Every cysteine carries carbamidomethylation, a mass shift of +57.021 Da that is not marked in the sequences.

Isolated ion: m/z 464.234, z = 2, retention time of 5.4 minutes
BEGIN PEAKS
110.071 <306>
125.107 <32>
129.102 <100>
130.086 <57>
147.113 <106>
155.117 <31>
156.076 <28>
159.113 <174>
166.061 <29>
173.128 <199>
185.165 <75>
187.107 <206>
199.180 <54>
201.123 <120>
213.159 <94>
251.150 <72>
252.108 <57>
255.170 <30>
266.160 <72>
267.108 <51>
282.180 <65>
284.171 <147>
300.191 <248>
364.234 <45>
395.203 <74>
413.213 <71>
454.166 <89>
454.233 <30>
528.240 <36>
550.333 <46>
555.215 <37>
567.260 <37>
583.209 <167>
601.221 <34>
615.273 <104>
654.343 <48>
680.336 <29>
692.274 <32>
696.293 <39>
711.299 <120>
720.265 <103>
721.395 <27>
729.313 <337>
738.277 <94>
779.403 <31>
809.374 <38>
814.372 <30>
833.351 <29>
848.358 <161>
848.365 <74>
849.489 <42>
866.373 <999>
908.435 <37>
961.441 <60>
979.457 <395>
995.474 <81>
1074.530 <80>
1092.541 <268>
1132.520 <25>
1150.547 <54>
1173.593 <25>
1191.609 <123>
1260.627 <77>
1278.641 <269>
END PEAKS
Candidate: LCTVSYGK
How sure: 90%
Other possibilities: none found
Mods: only the fixed ones | Chemical formula: C40H66N10O13S | Neutral mass: 926.453 Da
Fragment assignments:
y2-17	187.107
y1	147.113
y1-18	129.102
y1-17	130.086
y6	654.343
y4	454.233
y7	814.372
Probably co-isolated: LSVLIHNSDEHK/3 at m/z 464.58, with b2 201.123, y2 284.171, b3 300.191, y3 413.213, y4 528.240, y5 615.273, y6 729.313, y7 866.373, y8 979.457, y9 1092.541, y10 1191.609, y11 1278.641

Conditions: The peptides result from digestion with trypsin. For these measurements the instrument was Orbitrap Fusion Lumos.